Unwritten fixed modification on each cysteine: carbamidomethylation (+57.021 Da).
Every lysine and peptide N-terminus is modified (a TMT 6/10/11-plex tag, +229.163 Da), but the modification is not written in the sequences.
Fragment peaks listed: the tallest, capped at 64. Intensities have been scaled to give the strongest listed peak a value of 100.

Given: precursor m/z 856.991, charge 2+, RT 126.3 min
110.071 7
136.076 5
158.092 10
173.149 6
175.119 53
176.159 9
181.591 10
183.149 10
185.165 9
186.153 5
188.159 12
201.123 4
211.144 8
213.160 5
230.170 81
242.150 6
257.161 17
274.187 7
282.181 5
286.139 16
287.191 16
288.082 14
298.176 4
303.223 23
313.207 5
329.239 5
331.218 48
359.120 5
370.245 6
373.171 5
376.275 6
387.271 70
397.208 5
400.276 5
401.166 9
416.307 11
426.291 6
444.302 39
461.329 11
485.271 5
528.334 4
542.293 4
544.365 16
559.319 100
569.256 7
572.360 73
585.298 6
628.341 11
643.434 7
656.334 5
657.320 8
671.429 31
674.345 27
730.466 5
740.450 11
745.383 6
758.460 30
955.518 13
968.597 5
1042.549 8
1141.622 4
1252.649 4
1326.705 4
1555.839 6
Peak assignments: y(1) +R at 175.119, y(2) +V at 274.187, y(3) +L at 387.271, y(5) +GD at 559.319, y(6) +N[+0.9840] at 674.345, y(7) +A at 745.383, y(9) +PL at 955.518, y(10) +S at 1042.549, y(11) +V at 1141.622, b(1) +T at 331.218, b(2) +L at 444.302, b(3) +Q at 572.360, b(4) +V at 671.429, b(5) +S at 758.460, b(7) +PL at 968.597, b(11) at 1326.705, y(1)-NH3 at 158.092, y(2)-NH3 at 257.161, y(3)-NH3 at 370.245, y(4)-NH3 at 485.271, y(5)-NH3 at 542.293, y(6)-H2O at 656.334, y(6)-NH3 at 657.320, y(12)-NH3 at 1252.649, b(2)-H2O at 426.291, b(5)-H2O at 740.450, a(1) at 303.223, a(2) at 416.307, a(3) at 544.365, a(4) at 643.434, a(5) at 730.466, internal PL-CO at 183.149, internal LV-CO at 185.165, internal PL at 211.144, internal LV at 213.160, internal LQ at 242.150, internal PLA at 282.181, internal GDL at 286.139, internal N[+0.9840]GD at 288.082, internal SPL at 298.176, internal AN[+0.9840]GD at 359.120, internal PLAN[+0.9840] at 397.208, internal N[+0.9840]GDL at 401.166, internal PLAN[+0.9840]GD at 569.256, whole tag at 230.170
Candidates:
1. TLQVSPLAN[+0.9840]GDLVR [99%]
Modifications: deamidation on N9
Molecular formula: C72[13C]4H130N19[15N]O24
Calculated mass: 1711.9671 Da
Matched intensity: 86%
Bond coverage: 11 of 13
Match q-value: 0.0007
Taxon: Sus scrofa
Measured neutral mass: 1711.967 Da
Residues the ladder does not order: P6-L7, G10-D11

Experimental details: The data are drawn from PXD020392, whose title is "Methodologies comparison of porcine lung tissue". Sample organism: Sus scrofa domesticus. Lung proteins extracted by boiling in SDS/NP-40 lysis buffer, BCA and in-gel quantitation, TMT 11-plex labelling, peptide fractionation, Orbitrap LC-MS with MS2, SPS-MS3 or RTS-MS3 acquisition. The sample: material: lung tissue; tmt mix: control and hydrogen sulfide inhalation lung samples; fraction: fraction 4. Proteins were cut into peptides with trypsin. For these measurements the instrument was Orbitrap Fusion Lumos and fragmentation was done by HCD.